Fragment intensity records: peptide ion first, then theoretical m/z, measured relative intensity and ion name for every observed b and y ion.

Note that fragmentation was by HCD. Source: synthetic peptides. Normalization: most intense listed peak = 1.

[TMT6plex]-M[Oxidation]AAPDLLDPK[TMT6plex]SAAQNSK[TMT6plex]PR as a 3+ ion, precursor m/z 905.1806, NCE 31
377.206(0.02) b1
519.280(0.04) b3
731.360(0.04) b5
821.494(1.00) y11 2+
878.489(0.06) b13 2+
879.007(0.02) y12 2+
992.091(0.06) y14 2+
1072.555(0.22) b8
1098.131(0.06) y16 2+
1169.168(0.04) y18 2+

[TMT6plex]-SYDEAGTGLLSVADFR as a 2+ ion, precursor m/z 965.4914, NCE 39
175.119(0.14) y1
317.202(0.13) b1
322.187(1.00) y2
437.214(0.02) y3
480.266(0.05) b2
508.251(0.02) y4
595.292(0.28) b3
607.320(0.02) y5
694.352(0.03) y6
724.335(0.12) b4
795.372(0.07) b5
807.436(0.02) y7
852.394(0.05) b6
953.441(0.03) b7
977.541(0.03) y9
1010.463(0.10) b8
1078.589(0.01) y10
1123.547(0.06) b9
1135.611(0.04) y11
1206.648(0.04) y12
1236.631(0.03) b10
1323.663(0.01) b11
1335.690(0.06) y13
1450.717(0.01) y14
1608.795(0.02) b14

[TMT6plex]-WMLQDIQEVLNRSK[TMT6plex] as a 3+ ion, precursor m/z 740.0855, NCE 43
310.208(0.06) y3 2+
367.230(0.06) y4 2+
376.276(0.37) y1
416.250(0.97) b1
423.772(0.08) y5 2+
463.308(0.56) y2
473.306(0.46) y6 2+
537.827(0.05) y7 2+
547.290(0.85) b2
601.856(0.10) y8 2+
619.409(0.05) y3
658.398(0.62) y9 2+
660.374(0.46) b3
715.912(0.09) y10 2+
733.452(0.09) y4
779.941(0.13) y11 2+
788.433(0.23) b4
836.483(0.18) y12 2+
846.536(0.11) y5
878.474(0.03) b12 2+
902.003(0.22) y13 2+
903.460(1.00) b5
945.604(0.12) y6
1016.544(0.20) b6
1074.647(0.10) y7
1144.602(0.08) b7
1202.705(0.16) y8
1273.645(0.11) b8
1315.790(0.08) y9
1430.816(0.07) y10
1558.875(0.03) y11

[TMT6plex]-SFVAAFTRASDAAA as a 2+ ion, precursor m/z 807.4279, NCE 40
161.092(0.06) y2
317.202(0.54) b1
464.271(0.57) b2
555.319(0.10) b8 2+
563.339(0.48) b3
634.376(0.56) b4
691.867(1.00) b11 2+
705.413(0.73) b5
727.385(0.10) b12 2+
762.904(0.10) b13 2+
852.482(0.38) b6
953.529(0.16) b7
980.480(0.08) y10
1051.517(0.31) y11
1150.585(0.11) y12
1297.654(0.17) y13

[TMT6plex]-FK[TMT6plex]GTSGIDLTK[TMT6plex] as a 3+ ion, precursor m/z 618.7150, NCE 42
367.752(0.10) b2 2+
376.276(0.71) y1
377.239(0.25) b1
396.263(0.11) b3 2+
446.786(0.19) b4 2+
477.323(0.59) y2
490.302(0.24) b5 2+
518.813(0.43) b6 2+
575.355(0.12) b7 2+
590.407(0.53) y3
632.869(1.00) b8 2+
689.411(0.08) b9 2+
705.434(0.30) y4
734.497(0.04) b2
739.453(0.07) y10 2+
739.935(0.07) b10 2+
791.518(0.03) b3
818.518(0.04) y5
875.540(0.08) y6
892.566(0.03) b4
962.572(0.08) y7
979.598(0.03) b5
1036.619(0.09) b6
1063.620(0.03) y8
1120.641(0.08) y9
1149.703(0.02) b7
1264.730(0.12) b8
1377.814(0.01) b9

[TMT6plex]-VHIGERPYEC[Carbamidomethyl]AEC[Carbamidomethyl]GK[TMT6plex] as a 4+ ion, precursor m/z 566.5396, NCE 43
188.642(0.01) y1 2+
217.152(0.03) y2 2+
233.652(0.09) b2 2+
297.168(0.06) y3 2+
307.854(0.02) b6 3+
318.705(0.03) b4 2+
329.239(0.43) b1
340.205(0.02) b7 3+
376.276(0.26) y1
394.559(0.03) b8 3+
433.297(1.00) y2
437.573(0.08) b9 3+
461.277(0.13) b6 2+
466.298(0.59) b2
490.917(0.02) b10 3+
509.803(0.02) b7 2+
579.382(0.08) b3
591.335(0.13) b8 2+
593.328(0.57) y3
636.403(0.03) b4
655.856(0.41) b9 2+
722.370(0.40) y4
735.872(0.14) b10 2+
765.446(0.04) b5
771.390(0.05) b11 2+
793.408(0.03) y5
814.374(0.08) y11 2+
835.912(0.04) b12 2+
842.885(0.02) y12 2+

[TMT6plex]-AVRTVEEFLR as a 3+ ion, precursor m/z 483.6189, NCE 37
175.119(0.73) y1
278.692(0.15) b3 2+
288.203(0.10) y2
301.207(0.16) b1
329.216(0.03) b4 2+
400.276(0.20) b2
435.271(0.30) y3
443.271(0.22) b6 2+
507.793(1.00) b7 2+
564.314(0.41) y4
574.825(0.05) y9 2+
581.327(0.49) b8 2+
637.869(0.23) b9 2+
693.357(0.66) y5
792.425(0.27) y6
893.473(0.34) y7
1014.578(0.17) b7
1161.646(0.10) b8

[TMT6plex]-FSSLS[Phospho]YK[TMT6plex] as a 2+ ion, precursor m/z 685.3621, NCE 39
376.276(1.00) y1
377.239(0.66) b1
464.271(0.46) b2
539.339(0.44) y2
551.303(0.53) b3
664.387(0.22) b4

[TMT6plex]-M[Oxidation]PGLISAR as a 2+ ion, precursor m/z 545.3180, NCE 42
175.119(0.85) y1
246.156(0.10) y2
333.188(0.10) y3
377.206(0.20) b1
446.272(0.05) y4
531.280(0.05) b3
616.378(0.10) y6
644.364(0.15) b4
713.430(1.00) y7

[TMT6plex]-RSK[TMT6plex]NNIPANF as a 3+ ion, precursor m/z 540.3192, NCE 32
166.086(0.27) y1
280.129(0.20) y2
351.166(0.02) y3
415.784(0.02) b3 2+
448.219(0.32) y4
472.806(0.03) b4 2+
473.303(0.03) b2
529.827(0.50) b5 2+
561.303(0.03) y5
586.369(0.81) b6 2+
634.896(0.24) b7 2+
670.414(0.85) b8 2+
727.436(1.00) b9 2+

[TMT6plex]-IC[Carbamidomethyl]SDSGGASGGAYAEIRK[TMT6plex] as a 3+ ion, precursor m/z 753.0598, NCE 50
266.692(0.03) y2 2+
323.234(0.14) y3 2+
343.254(0.76) b1
376.276(1.00) y1
503.285(0.57) b2
532.377(0.06) y2
540.324(0.02) y7 2+
590.317(0.20) b3
645.461(0.21) y3
705.344(0.91) b4
774.503(0.03) y4
792.376(0.22) b5
845.541(0.05) y5
849.397(0.32) b6
906.419(0.71) b7
977.456(0.17) b8
1008.604(0.04) y6
1064.488(0.06) b9
1079.641(0.03) y7
1121.509(0.06) b10
1136.662(0.04) y8
1178.531(0.14) b11
1193.684(0.09) y9
1249.568(0.07) b12
1280.716(0.06) y10
1408.775(0.03) y12
1465.796(0.03) y13
1552.828(0.03) y14